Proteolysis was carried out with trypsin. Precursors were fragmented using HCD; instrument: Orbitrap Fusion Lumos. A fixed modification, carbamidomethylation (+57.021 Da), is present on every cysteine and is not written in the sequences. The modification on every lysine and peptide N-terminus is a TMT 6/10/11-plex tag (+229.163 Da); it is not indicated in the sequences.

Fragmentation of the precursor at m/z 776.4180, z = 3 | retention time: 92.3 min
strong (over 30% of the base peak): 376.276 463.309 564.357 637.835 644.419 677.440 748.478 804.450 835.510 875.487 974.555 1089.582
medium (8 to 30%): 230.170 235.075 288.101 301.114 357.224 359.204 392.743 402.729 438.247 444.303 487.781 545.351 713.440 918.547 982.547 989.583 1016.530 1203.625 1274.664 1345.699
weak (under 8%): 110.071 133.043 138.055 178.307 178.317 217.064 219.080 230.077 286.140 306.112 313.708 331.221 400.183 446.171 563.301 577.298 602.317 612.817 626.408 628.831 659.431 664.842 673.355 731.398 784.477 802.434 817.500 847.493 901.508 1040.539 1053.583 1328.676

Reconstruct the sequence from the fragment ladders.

The neutral mass of the precursor (m/z 776.4180, 3+) is 2326.232 Da.

Reading the y ions from the C-terminus, with water plus a proton (19.018) as the start:
y1 376.276: +357.258 = K(+229.16)
y2 463.309: +87.033 = S
y3 564.357: +101.048 = T
y4 677.440: +113.083 = L/I
y5 748.478: +71.038 = A
y6 835.510: +87.032 = S
y7 982.547: +147.037 = M(+15.99)
y8 1053.583: +71.036 = A
Subtracting the last y ion from MH+: 1273.66 = unidentified residues

From a start of one proton (1.007), the b ions read from the N-terminal end:
b1 331.221: +330.214 = T with the terminal +229.16
b2 444.303: +113.082 = L/I
b3 545.351: +101.048 = T
b4 644.419: +99.068 = V
b5 804.450: +160.031 = C(+57.02)
b6 875.487: +71.037 = A
b7 974.555: +99.068 = V
b8 1089.582: +115.027 = D
b9 1203.625: +114.043 = N
b10 1274.664: +71.039 = A
b11 1345.699: +71.035 = A

The match is the peptide TITVCAVDNAAM[+15.9949]SALTSK. Its calculated mass is 2326.228 Da. Note that the steps do not separate L from I.

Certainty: 0.99
Marked peaks:
ion	m/z
imm. C(cam)	133.043
internal M[+15.9949]S-H2O	217.064
internal AM[+15.9949]	219.080
internal DN	230.077
cleaved tag	230.170
internal M[+15.9949]S	235.075
internal AVD	286.140
internal AM[+15.9949]S-H2O	288.101
internal DNA	301.114
internal AM[+15.9949]S	306.112
b1+	331.221
y1+	376.276
internal AVDN	400.183
b2+	444.303
internal CAVD	446.171
y2+	463.309
b3+	545.351
y3+	564.357
b4-H2O+	626.408
b4+	644.419
y4-H2O+	659.431
y4+	677.440
y5+	748.478
b5+	804.450
y6-H2O+	817.500
y6+	835.510
a6+	847.493
b6+	875.487
y7-CH4SO+	918.547
b7+	974.555
y7+	982.547
y8-CH4SO+	989.583
y8+	1053.583
b8+	1089.582
b9+	1203.625
b10+	1274.664
b11-NH3+	1328.676
b11+	1345.699